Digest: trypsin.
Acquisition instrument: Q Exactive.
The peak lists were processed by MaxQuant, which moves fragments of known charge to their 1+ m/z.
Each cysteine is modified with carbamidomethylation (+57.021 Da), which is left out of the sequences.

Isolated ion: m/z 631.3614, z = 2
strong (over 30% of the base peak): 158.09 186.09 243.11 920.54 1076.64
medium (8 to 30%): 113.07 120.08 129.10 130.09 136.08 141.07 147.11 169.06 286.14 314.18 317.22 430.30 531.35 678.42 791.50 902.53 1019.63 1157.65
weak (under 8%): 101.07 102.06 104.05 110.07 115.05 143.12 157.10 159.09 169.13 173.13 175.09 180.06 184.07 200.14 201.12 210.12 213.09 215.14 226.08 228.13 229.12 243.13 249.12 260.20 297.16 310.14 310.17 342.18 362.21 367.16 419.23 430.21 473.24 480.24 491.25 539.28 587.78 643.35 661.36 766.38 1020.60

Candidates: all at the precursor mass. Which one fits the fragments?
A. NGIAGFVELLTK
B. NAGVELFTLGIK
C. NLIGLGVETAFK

Pick B, NAGVELFTLGIK.

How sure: confident
Fragment assignments: 102.06 -> imm E, 120.08 -> imm F, 129.10 -> y1-H2O, 130.09 -> y1-NH3, 147.11 -> y1, 157.10 -> int(GV), 158.09 -> a2, 169.06 -> b2-NH3, 186.09 -> b2, 201.12 -> int(VE-CO), 215.14 -> int(TL), 226.08 -> b3-NH3, 228.13 -> int(AGV), 229.12 -> int(VE), 243.11 -> b3, 243.13 -> int(EL), 249.12 -> int(FT), 260.20 -> y2, 286.14 -> int(GVE), 314.18 -> a4, 317.22 -> y3, 342.18 -> b4, 362.21 -> int(LFT), 419.23 -> int(FTLG), 430.30 -> y4, 491.25 -> int(ELFT), 531.35 -> y5, 678.42 -> y6, 791.50 -> y7, 902.53 -> y8-H2O, 920.54 -> y8, 1076.64 -> y10